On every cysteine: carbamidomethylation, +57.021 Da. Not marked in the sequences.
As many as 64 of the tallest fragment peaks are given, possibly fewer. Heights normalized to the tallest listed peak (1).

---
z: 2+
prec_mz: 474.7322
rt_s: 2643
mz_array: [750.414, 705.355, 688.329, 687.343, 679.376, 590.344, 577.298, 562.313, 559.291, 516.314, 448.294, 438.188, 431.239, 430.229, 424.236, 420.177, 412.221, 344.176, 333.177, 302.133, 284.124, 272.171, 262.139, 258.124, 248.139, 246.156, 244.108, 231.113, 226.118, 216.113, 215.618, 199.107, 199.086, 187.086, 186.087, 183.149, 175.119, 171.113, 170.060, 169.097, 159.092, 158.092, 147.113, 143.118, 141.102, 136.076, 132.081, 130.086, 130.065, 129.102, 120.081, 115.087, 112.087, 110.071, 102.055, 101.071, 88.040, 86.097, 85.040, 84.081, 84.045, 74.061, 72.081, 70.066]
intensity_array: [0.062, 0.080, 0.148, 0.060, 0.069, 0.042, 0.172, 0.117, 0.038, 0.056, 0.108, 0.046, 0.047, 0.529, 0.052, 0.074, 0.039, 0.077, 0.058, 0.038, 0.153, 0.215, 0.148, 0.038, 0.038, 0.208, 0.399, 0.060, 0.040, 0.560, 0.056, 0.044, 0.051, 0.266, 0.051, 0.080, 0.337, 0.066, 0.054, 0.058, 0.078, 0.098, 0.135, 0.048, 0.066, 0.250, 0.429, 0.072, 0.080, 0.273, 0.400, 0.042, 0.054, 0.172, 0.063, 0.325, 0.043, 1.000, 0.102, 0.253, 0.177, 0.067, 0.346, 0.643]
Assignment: GWQFPADK (prob. 99%)
Chemical formula: C45H61N11O12; Calculated mass: 947.4501 Da; Backbone bonds with an ion: 6 of 7; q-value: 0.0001; Organism: Moorella thermoacetica; Residues whose order the peaks leave open: G1-W2
Peak identities: 70.066 [imm P], 84.045 [imm Q-NH3], 84.081 [imm K-NH3], 88.040 [imm D], 101.071 [imm Q], 120.081 [imm F], 129.102 [y1-H2O], 130.086 [y1-NH3], 147.113 [y1], 159.092 [imm W], 215.618 [y4++], 216.113 [a2], 244.108 [b2], 262.139 [y2], 284.124 [internal-PAD], 333.177 [y3], 412.221 [y4-H2O], 430.229 [y4], 559.291 [y5-H2O], 577.298 [y5], 687.343 [y6-H2O], 688.329 [y6-NH3], 705.355 [y6]

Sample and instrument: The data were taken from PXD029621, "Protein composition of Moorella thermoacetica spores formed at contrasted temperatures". This sample is of Moorella thermoacetica ATCC 39073 origin. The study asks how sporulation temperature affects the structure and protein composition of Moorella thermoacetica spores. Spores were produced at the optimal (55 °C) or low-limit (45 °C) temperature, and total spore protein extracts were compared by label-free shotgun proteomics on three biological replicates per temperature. Sample details: strain: ATCC 39073; material: spores; treatment: sporulation at 55 °C; medium: meat liver agar; extract: total spore protein extract. Proteins were cut into peptides with trypsin. Acquired on Exactive Plus with HCD.